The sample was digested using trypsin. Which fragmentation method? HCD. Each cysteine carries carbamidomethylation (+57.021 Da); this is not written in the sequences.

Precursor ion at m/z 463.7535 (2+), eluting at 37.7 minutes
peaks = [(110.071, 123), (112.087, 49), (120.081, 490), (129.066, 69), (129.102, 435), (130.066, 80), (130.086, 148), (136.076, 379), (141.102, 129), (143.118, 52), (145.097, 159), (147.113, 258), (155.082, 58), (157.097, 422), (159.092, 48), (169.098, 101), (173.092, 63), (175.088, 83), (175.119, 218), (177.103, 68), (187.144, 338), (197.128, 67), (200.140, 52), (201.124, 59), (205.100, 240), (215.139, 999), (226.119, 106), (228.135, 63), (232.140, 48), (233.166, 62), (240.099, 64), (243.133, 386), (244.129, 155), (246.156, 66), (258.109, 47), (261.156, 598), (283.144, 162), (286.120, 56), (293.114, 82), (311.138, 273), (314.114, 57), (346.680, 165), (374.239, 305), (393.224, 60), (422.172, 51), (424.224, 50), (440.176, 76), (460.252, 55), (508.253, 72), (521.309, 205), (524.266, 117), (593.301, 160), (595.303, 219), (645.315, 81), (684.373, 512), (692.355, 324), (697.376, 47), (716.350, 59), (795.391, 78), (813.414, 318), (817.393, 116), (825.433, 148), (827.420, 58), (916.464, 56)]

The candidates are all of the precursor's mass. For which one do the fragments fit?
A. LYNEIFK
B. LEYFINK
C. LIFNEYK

LEYFINK (B). Number of matched b and y ions: 2 for A, 7 for B and 3 for C.

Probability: 98%
Assignments: 120.081 is Imm-F, 129.102 is y1-H2O, 130.086 is y1-NH3, 136.076 is Imm-Y, 147.113 is y1, 200.140 is int(IN-CO), 215.139 is a2, 228.135 is int(IN), 243.133 is b2, 244.129 is y2-NH3, 261.156 is y2, 283.144 is int(YF-CO), 293.114 is int(EY), 311.138 is int(YF), 374.239 is y3, 424.224 is int(YFI), 521.309 is y4, 684.373 is y5, 813.414 is y6